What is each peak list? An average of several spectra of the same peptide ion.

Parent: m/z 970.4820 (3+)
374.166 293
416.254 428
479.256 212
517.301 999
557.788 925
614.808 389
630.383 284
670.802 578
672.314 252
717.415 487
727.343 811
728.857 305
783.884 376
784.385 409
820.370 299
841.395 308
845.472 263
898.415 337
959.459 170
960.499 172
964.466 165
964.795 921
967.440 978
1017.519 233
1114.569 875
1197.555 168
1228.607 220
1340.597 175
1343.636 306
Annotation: y3+ +LQR (416.254), y4+ +T (517.301), y5+ +I (630.383), y6+ +S (717.415), y7+ +Q (845.472), y8+ +D (960.499), y9+ +G (1017.519), y10+ +P (1114.569), y10++ (557.788), y11+ +N (1228.607), y11++ (614.808), y12+ +D (1343.636), y13++ +I (728.857), b4+ (479.256), b7+ +PED (820.370), b8+ +F (967.440), b11+ +PFE (1340.597), b11++ (670.802), b12++ +I (727.343), b13++ +I (783.884), b14++ +D (841.395), b15++ +N (898.415), precursor-H2O+++ (964.466), precursor-NH3+++ (964.795), int(PFE) (374.166), b13++ iso1 (784.385)
Best hit: HIDLPEDFPFEIIDNPGDQSITLQR - confident
PTMs: none
Chemical formula: C130H197N33O43
Bond coverage: 15 of 24
Order taken from the database: H1-L4, P5-D7, P9-E11, L23-R25

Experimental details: This sample is of Zea mays origin. Which fragmentation method? CID.